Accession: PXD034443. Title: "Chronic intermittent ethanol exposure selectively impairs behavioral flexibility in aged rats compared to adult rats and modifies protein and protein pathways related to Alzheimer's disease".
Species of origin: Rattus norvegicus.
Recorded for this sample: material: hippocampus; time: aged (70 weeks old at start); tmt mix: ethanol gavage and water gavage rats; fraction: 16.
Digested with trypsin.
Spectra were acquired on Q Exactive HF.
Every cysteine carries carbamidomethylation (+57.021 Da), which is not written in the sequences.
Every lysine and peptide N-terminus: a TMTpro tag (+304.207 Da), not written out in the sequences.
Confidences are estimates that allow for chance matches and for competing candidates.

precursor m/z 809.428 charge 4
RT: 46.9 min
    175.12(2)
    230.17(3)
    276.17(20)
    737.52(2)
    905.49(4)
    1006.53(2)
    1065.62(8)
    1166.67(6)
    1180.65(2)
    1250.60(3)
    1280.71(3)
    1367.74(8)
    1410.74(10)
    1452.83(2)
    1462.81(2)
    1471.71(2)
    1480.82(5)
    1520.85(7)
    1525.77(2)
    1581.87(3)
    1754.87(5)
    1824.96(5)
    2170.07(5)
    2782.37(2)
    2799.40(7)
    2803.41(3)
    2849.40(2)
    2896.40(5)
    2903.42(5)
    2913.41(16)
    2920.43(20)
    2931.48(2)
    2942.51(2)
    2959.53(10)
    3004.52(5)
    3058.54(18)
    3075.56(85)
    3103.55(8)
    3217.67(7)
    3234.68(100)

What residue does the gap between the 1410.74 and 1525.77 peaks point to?
The residue matching the gap of 115.03 is aspartate (D), residue mass 115.03.

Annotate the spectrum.
175.12 = y1 | 276.17 = y2 | 1065.62 = y6 | 1180.65 = y7 | 1410.74 = y9 | 1525.77 = y10 | 1754.87 = y12 | 737.52 = b1 | 1166.67 = b5 | 1280.71 = b6 | 1367.74 = b7 | 1480.82 = b8 | 1581.87 = b9 | 1824.96 = b11 | 2170.07 = b14 | 2959.53 = b18 | 1462.81 = b8-H2O | 2942.51 = b18-NH3 | 1452.83 = a8 | 3234.68 = precursor

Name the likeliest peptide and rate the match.
KQGEDNSITQDTEDLEKDTR
Match probability: 99%
Other contenders: none close

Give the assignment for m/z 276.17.
The ion at m/z 276.17 is y2, corresponding to the last 2 residues (TR), charge 1+.

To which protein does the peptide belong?
Protein LYRIC (Mtdh, Q9Z1W6), residues 450 to 469.

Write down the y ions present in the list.
y1, y2, y6, y7, y9, y10 and y12.